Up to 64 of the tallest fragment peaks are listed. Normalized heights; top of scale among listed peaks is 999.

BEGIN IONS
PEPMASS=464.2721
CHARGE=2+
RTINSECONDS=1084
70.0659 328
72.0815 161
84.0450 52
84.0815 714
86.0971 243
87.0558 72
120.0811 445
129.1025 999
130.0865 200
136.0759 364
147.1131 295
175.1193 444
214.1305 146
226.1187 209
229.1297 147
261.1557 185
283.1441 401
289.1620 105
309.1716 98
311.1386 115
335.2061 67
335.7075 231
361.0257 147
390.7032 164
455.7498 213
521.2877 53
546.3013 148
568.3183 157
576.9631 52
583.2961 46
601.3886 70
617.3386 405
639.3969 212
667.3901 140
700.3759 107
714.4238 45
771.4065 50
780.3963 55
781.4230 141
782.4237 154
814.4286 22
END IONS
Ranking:
1) GRPIGSVNK (very likely, 95%)
Modified residues: none
Formula: C39H70N14O12
Calculated mass: 926.5298 Da
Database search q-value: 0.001
Protein match: Transcription factor 20 (Tcf20, Q9EPQ8)
Protein's organism: Mus musculus
Interpreted peaks:
mz,ion
70.0659,Imm-P
72.0815,Imm-V
84.0815,Imm-K-NH3
86.0971,Imm-L/I
87.0558,Imm-N
129.1025,y1-H2O
130.0865,y1-NH3
147.1131,y1
214.1305,b2
261.1557,y2
568.3183,b6
639.3969,a7
667.3901,b7
714.4238,y7
781.4230,b8

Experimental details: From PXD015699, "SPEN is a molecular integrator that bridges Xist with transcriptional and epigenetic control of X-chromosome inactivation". Species of origin: Mus musculus. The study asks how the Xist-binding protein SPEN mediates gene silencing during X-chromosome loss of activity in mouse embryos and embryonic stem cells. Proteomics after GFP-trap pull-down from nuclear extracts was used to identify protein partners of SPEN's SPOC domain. Sample conditions: material: nuclear extract; extract: GFP-trap immunoprecipitate. Cleavage enzyme: trypsin. Note that the data were acquired on Q Exactive HF-X with HCD fragmentation.